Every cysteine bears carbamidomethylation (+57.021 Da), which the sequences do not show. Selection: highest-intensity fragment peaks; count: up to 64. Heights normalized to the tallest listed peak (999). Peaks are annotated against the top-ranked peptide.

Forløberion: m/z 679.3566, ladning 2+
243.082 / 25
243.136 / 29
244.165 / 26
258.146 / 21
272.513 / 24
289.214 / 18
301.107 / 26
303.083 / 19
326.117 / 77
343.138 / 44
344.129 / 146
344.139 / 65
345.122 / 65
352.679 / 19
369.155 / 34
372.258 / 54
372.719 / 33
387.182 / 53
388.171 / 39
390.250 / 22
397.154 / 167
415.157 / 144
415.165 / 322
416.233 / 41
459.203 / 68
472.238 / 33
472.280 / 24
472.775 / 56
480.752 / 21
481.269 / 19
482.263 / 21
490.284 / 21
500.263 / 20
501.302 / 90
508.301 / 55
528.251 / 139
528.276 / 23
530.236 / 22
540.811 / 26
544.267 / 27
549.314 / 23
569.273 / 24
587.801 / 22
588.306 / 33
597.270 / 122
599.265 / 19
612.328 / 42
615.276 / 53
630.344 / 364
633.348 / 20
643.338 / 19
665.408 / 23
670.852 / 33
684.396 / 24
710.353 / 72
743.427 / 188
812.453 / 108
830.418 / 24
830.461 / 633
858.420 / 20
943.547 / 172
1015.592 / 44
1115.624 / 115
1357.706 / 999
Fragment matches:
244.165	y2 +PK
372.258	y3 +K
501.302	y4 +E
630.344	y5 +E
743.427	y6 +I
830.461	y7 +S
943.547	y8 +L
472.280	y8++
1115.624	y10 +TA
243.082	b2 +(-17.03)-QM
344.129	b3 +T
415.165	b4 +A
528.251	b5 +L
615.276	b6 +S
612.328	y5-H2O
812.453	y7-H2O
549.314	y10-H2O++
326.117	b3-H2O
397.154	b4-H2O
597.270	b6-H2O
710.353	b7-H2O
670.852	precursor-NH3++
1357.706	precursor
258.146	internal EK
Peptide: (-17.03)-QMTALSIEEKPK - 0.99
Calculated monoisotopic mass: 1356.6959 Da | Share of listed intensity explained: 75% | Bond coverage: 9 of 11 | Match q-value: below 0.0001 | Protein: Glucose-1-phosphate thymidylyltransferase (CCNA_01199, A0A0H3C7C7) | Protein positions: 151-162 | Taxon: Caulobacter vibrioides

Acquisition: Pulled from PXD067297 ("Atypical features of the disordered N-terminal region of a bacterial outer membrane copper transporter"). The sample is from Caulobacter vibrioides NA1000. Digestion enzyme: trypsin. Spectra from timsTOF Pro.